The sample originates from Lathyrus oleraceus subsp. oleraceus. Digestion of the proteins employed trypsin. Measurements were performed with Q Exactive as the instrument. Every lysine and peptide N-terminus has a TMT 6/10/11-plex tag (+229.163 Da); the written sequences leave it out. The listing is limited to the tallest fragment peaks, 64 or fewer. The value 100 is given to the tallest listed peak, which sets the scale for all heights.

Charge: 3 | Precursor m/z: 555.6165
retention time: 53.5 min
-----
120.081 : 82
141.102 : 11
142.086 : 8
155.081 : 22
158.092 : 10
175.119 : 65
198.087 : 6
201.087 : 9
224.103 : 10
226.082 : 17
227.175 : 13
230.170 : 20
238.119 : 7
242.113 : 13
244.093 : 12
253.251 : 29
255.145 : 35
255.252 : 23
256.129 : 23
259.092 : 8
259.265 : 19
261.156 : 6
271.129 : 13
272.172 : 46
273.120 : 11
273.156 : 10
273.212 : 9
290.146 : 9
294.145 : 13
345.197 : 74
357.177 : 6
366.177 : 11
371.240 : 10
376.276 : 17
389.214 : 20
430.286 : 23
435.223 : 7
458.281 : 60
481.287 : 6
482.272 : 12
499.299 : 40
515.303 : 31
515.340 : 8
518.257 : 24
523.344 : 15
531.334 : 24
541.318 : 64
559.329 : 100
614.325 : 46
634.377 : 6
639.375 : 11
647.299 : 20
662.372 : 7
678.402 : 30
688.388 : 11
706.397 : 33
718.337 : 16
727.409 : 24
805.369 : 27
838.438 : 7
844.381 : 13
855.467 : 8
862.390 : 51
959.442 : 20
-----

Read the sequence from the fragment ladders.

Neutral precursor mass: 1663.828 Da, from m/z 555.6165 at charge 3+.

The y ions, taken from the C-terminus, build up from water plus a proton (19.018):
y1 175.119: +156.101 = R
y2 290.146: +115.027 = D
y3 389.214: +99.068 = V
y4 518.257: +129.043 = E
y5 647.299: +129.042 = perhaps E
y6 718.337: +71.038 = A
y7 805.369: +87.032 = S
y8 862.390: +57.021 = G
y9 959.442: +97.052 = P
Difference between MH+ and the last y ion: 705.39 = an unread stretch

Beginning at a proton (1.007), read the b ions from the N-terminus:
b1 345.197: +344.190 = D with the terminal +229.16
b2 458.281: +113.084 = L/I
b3 559.329: +101.048 = T
b4 706.397: +147.068 = F

Combined: DLTFPGSA[129.042]EVDR. These steps give only the mass of each gap. I and L are not distinguished.

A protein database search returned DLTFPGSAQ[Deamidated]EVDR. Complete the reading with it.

Gap 129.042 -> Q[Deamidated] (129.043)
The whole peptide comes to 1663.826 Da, against 1663.828 measured.

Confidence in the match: 99%
Peak assignments:
559.33,b3
120.08,immonium F
345.20,b1
175.12,y1
541.32,b3-H2O
458.28,b2
862.39,y8
706.40,b4
678.40,a4
805.37,y7
531.33,a3
518.26,y4
430.29,a2
155.08,int. PG
230.17,intact tag
959.44,y9
647.30,y5
389.21,y3
718.34,y6
844.38,y8-H2O
242.11,int. PGS
688.39,b4-H2O
273.12,y2-NH3
224.10,int. PGS-H2O
158.09,y1-NH3
201.09,int. AQ[Deamidated]
290.15,y2
259.09,int. Q[Deamidated]E